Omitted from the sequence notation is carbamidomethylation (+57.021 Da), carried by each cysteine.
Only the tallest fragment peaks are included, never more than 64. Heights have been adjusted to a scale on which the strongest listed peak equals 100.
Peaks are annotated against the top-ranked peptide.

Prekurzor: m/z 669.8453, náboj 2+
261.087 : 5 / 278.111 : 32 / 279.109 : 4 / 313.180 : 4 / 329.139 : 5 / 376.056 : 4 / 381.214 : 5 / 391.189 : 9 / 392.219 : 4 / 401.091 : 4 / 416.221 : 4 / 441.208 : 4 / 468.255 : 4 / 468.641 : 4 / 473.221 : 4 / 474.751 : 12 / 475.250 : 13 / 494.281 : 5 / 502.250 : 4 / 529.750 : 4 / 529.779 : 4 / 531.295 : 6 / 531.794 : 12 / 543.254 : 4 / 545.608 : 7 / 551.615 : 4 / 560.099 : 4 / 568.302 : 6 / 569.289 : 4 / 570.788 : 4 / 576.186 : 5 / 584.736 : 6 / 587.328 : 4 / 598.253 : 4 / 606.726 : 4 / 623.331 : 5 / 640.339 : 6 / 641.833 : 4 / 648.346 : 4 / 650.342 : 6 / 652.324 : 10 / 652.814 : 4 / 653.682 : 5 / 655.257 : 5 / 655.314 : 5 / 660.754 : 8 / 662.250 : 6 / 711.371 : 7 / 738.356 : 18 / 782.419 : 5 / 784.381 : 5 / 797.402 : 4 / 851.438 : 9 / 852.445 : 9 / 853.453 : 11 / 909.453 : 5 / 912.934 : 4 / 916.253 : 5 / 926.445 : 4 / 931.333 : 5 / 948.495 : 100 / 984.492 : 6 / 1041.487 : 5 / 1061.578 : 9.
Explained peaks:
381.214,y3 +SFK
623.331,y5 +EL
738.356,y6 +D
851.438,y7 +I
948.495,y8 +P
474.751,y8^2+
1061.578,y9 +L
531.295,y9^2+
278.111,b2 +YN
391.189,b3 +L
261.087,b2-17
475.250,y8^2+ iso1
852.445,y7 iso1
Peptide call: YNLPIDELSFK - 0.99
Chemical formula: C63H95N13O19; Calculated mass: 1337.6867 Da; Precursor error: -8.0 ppm; Cleavages seen: 6 of 10; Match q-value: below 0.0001; Order taken from the database: Y1-N2, E7-L8, S9-K11

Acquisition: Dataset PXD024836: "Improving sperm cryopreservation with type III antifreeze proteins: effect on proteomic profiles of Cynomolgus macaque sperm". Experimental condition: organism: Macaca fascicularis; material: sperm. Enzymatic digestion was performed using trypsin. Spectra from timsTOF Pro.